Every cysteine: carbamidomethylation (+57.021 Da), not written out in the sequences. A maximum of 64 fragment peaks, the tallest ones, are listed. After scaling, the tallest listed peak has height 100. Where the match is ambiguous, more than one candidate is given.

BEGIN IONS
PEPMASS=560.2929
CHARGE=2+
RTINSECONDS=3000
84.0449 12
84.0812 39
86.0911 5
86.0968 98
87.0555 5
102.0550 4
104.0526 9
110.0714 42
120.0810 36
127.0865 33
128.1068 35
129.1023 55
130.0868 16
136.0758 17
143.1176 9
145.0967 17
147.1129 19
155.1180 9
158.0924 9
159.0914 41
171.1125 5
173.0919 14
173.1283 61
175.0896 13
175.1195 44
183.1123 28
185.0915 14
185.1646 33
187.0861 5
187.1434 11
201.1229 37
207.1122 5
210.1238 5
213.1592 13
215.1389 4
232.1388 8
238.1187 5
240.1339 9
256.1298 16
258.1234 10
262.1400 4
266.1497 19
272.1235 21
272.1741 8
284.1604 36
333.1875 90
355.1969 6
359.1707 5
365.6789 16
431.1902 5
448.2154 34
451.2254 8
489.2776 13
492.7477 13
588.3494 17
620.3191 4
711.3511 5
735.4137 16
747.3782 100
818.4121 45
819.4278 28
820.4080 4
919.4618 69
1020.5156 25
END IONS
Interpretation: VTTAWIDGTR
Reliability: very strong
Mods: none
Calculated monoisotopic mass: 1118.5720 Da
Intensity explained: 55%
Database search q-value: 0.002
From protein: C-type lectin domain-containing protein (DPMN_135408, A0A9D4G1U8)
Residues whose order the peaks leave open: W5-I6, G8-T9
Annotation:
| m/z | ion |
|---|---|
| 175.1195 | y1+ |
| 333.1875 | y3+ |
| 448.2154 | y4+ |
| 747.3782 | y6+ |
| 818.4121 | y7+ |
| 919.4618 | y8+ |
| 1020.5156 | y9+ |
| 201.1229 | b2+ |
| 158.0924 | y1-NH3+ |
| 431.1902 | y4-NH3+ |
| 365.6789 | y6-NH3++ |
| 451.2254 | y8-H2O++ |
| 183.1123 | b2-H2O+ |
| 284.1604 | b3-H2O+ |
| 355.1969 | b4-H2O+ |
| 173.1283 | a2+ |
| 145.0967 | internal TA-CO |
| 173.0919 | internal TA |
| 258.1234 | internal AW |
| 359.1707 | internal TAW |
| 86.0968 | imm(L/I) |
| 159.0914 | imm(W) |

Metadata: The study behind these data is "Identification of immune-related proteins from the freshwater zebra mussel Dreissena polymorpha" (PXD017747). Species: Dreissena polymorpha. Digest: trypsin. Tandem mass spectra were obtained on Q Exactive HF.